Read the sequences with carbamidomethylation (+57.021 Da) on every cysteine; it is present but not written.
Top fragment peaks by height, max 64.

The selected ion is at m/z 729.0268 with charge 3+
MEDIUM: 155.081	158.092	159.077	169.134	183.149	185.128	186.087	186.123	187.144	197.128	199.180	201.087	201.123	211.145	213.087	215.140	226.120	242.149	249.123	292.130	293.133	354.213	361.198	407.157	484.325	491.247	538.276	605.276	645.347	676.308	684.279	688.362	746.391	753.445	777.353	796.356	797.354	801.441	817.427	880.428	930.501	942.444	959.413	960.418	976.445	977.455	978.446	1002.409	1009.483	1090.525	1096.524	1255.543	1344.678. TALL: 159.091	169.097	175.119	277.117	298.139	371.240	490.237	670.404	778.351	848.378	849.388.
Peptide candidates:
- TLWHVQDEMDLM(ox)WIPVR (likely)
- TLWHVQDEM(ox)DLMWIPVR (unlikely)
The site of the modification is ambiguous.
From protein: 2,3-bisphosphoglycerate-dependent phosphoglycerate mutase (gpmA, Q1LRT9)
Protein positions: 64-80
Observed mass: 2184.059 Da
Ions assigned for the leading candidate:
158.092 y(1)-NH3
159.091 immonium W
175.119 y(1)
186.123 y(3)²⁺
187.144 a(2)
197.128 b(2)-H2O
215.140 b(2)
354.213 y(3)-NH3
371.240 y(3)
484.325 y(4)
538.276 b(4)
670.404 y(5)
676.308 b(11)-NH3²⁺
753.445 y(6)-CH4SO
880.428 b(7)
977.455 y(15)-NH3²⁺
1009.483 b(8)
1255.543 b(10)

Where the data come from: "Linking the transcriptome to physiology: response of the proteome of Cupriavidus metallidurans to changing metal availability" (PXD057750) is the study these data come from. Organism: Cupriavidus metallidurans CH34. Conditions of this sample: medium: Tris-buffered mineral salt medium with sodium gluconate. The protein sample was treated with trypsin for digestion. The mass spectrometer used was Orbitrap Exploris 480, with HCD as the fragmentation method.